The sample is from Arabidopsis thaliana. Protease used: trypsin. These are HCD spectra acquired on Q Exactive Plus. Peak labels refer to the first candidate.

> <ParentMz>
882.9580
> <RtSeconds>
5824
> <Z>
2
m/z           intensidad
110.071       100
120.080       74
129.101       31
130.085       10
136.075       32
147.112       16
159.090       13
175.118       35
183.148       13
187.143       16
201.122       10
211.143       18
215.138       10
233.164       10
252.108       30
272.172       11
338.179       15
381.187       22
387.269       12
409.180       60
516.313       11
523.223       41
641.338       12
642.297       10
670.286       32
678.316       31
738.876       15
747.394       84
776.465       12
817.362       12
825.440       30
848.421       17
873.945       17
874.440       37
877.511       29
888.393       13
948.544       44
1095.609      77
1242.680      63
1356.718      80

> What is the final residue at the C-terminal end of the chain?
Arginine, written R.

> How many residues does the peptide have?
15 residues long.

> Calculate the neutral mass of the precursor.
By the relation M = (m/z − 1.00728) × 2, M is 1763.901 Da.

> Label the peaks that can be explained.
y1+ +R	175.118
y3+ +VL	387.269
y4+ +E	516.313
y6+ +FI	776.465
y7+ +T	877.511
y8+ +A	948.544
y9+ +F	1095.609
y10+ +F	1242.680
y11+ +N	1356.718
y12++ +H	747.394
y14++ +GV	825.440
b4+	409.180
b5+ +N	523.223
b6+ +F	670.286
b7+ +F	817.362
b8+ +A	888.393
y12-NH3++	738.876
a4+	381.187
a6+	642.297
parent-H2O++	873.945
parent-NH3++	874.440
internal HN	252.108
immonium H	110.071
immonium F	120.080

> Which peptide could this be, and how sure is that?
- DGVHNFFATFIEVLR (confidence 0.99)

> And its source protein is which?
Glucose-6-phosphate isomerase 1, chloroplastic (PGI1, Q8H103), residues 429 to 443; the same sequence is also encoded elsewhere (other genes: 2).